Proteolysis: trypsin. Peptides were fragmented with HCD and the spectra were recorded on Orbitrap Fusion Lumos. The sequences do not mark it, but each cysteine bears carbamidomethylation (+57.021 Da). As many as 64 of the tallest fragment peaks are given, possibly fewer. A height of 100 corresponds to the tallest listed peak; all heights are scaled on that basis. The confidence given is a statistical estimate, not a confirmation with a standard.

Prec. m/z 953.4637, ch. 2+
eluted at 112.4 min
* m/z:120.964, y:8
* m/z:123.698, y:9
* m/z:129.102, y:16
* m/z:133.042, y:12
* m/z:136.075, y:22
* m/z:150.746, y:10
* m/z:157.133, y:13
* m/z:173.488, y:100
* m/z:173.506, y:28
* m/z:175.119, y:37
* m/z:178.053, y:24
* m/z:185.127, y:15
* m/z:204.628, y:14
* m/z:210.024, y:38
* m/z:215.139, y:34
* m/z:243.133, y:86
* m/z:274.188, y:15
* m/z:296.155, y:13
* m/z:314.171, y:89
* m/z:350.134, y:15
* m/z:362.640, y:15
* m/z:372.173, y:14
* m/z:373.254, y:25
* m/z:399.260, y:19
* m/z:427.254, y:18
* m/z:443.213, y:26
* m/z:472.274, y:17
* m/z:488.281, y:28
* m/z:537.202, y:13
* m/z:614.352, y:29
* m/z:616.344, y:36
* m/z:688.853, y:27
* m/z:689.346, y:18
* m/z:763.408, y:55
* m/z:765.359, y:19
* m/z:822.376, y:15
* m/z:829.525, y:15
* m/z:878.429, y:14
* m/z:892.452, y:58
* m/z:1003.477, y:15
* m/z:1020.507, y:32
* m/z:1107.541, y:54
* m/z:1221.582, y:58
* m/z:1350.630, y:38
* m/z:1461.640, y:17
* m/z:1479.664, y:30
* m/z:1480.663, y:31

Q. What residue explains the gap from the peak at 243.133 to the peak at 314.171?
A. The gap amounts to 71.038; the matching residue is alanine (A) at residue mass 71.037.

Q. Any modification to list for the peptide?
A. The answer is no.

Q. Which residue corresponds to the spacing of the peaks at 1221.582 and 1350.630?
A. The difference is 129.048, which corresponds to glutamate (E), residue mass 129.043.

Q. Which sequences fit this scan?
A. LEALEENSQEFQDVVR 0.99

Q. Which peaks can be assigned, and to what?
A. 314.17 [b3], 243.13 [b2], 892.45 [y7], 1221.58 [y10], 763.41 [y6], 1107.54 [y9], 1350.63 [y11], 175.12 [y1], 616.34 [y5], 215.14 [a2], 1020.51 [y8], 1480.66 [y12+i], 1479.66 [y12], 488.28 [y4], 443.21 [int(EALE)], 373.25 [y3], 399.26 [a4], 427.25 [b4], 274.19 [y2], 185.13 [int(AL)], 1003.48 [y8-NH3], 372.17 [int(LEE)], 157.13 [int(AL-CO)]